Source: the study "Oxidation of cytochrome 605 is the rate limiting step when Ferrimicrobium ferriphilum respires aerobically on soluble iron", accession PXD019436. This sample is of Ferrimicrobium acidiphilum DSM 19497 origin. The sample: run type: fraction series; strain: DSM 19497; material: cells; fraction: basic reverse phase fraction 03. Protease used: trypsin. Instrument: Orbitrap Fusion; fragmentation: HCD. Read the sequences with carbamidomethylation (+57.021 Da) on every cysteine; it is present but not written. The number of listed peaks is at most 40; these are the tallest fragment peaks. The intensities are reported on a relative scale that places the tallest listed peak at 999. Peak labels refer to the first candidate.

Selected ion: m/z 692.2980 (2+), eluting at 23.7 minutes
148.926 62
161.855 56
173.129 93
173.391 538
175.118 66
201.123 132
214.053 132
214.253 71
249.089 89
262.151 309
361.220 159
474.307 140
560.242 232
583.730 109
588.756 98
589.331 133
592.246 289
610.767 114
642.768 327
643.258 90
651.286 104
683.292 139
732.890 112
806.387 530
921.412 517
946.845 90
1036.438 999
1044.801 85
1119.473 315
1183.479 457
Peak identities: 175.118 is y1 +R | 262.151 is y2 +S | 361.220 is y3 +V | 474.307 is y4 +L | 589.331 is y5 +D | 806.387 is y7 +GC | 921.412 is y8 +D | 1036.438 is y9 +D | 1183.479 is y10 +M[+15.9949] | 592.246 is y10 2+ | 642.768 is y11 2+ +T | 201.123 is b2 +VT | 1119.473 is y10-CH4SO | 560.242 is y10-CH4SO 2+ | 583.730 is y10-NH3 2+ | 610.767 is y11-CH4SO 2+ | 173.129 is a2 | 683.292 is parent-H2O 2+ | 249.089 is internal TM[+15.9949]
Top hit: VTM[+15.9949]DDGCDLVSR [99%]
Mods: oxidation on M3
Theoretical neutral mass: 1382.5806 Da
Precursor error: +0.6 ppm
Cleavages seen: 10 of 11
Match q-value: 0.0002
Protein match: Adenosylhomocysteinase (ahcY, A0A0D8FXT6)
Residues: 121-132
Taxon: Ferrimicrobium acidiphilum
Termini: one end was not made by the enzyme